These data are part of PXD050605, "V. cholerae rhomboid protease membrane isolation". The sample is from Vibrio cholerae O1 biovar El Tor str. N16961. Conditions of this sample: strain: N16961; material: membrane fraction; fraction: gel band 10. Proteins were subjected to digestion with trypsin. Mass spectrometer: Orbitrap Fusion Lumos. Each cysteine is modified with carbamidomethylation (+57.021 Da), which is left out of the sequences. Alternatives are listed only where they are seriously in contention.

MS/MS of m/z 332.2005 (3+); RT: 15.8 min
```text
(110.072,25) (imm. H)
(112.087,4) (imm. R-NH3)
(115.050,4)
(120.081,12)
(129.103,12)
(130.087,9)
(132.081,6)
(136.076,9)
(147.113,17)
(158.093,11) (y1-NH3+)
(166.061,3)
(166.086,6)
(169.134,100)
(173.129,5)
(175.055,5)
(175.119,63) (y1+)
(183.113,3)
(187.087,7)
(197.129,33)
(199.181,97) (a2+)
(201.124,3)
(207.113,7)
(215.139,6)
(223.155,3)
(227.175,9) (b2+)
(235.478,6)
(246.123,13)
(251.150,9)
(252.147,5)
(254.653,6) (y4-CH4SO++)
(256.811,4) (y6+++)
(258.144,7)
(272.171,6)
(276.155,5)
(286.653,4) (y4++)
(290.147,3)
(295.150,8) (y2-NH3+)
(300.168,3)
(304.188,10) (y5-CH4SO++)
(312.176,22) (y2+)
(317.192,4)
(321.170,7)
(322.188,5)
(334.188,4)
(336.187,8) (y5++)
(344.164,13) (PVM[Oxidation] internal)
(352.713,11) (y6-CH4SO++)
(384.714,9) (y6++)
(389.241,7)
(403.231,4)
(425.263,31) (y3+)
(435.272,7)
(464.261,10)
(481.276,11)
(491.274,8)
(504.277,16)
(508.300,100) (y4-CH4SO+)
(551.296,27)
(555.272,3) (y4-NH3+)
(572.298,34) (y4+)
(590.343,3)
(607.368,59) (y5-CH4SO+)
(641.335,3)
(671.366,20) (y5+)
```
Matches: {"LIPVM[Oxidation]IHR": "99%"}
Modifications: oxidation on M5
Monoisotopic mass: 993.5794 Da
Share of listed intensity explained: 57%
Source protein: Threonine--tRNA ligase (thrS, Q9KMN7)
Observed mass: 993.580 Da